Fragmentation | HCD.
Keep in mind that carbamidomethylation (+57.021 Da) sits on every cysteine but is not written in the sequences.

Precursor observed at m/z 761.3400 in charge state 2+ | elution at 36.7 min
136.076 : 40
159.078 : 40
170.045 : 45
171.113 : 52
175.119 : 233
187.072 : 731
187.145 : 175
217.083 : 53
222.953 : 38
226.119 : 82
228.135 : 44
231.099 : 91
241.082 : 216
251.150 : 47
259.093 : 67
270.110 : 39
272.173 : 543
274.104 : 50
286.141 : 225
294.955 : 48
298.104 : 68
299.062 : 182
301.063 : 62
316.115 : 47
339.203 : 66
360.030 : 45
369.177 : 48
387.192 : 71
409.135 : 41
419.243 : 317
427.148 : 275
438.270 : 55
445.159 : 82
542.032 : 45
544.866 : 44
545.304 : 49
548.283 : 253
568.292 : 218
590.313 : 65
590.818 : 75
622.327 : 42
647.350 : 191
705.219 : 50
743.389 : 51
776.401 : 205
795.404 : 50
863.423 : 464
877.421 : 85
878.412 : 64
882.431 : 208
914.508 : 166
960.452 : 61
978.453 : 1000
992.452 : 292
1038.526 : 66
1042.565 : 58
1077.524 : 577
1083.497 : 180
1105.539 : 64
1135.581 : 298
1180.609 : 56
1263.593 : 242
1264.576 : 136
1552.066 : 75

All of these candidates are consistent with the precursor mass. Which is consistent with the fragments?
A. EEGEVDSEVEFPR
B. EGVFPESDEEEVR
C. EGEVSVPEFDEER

A: EEGEVDSEVEFPR.

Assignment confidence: almost certain, 99%
Fragment assignments:
* 159.078 = int. EG-CO
* 175.119 = y1
* 187.072 = int. EG
* 217.083 = int. SE
* 231.099 = a2
* 241.082 = b2-H2O
* 259.093 = b2
* 272.173 = y2
* 286.141 = int. GEV
* 298.104 = b3-H2O
* 316.115 = b3
* 419.243 = y3
* 427.148 = b4-H2O
* 445.159 = b4
* 548.283 = y4
* 647.350 = y5
* 776.401 = y6
* 863.423 = y7
* 960.452 = y8-H2O
* 978.453 = y8
* 1077.524 = y9
* 1263.593 = y11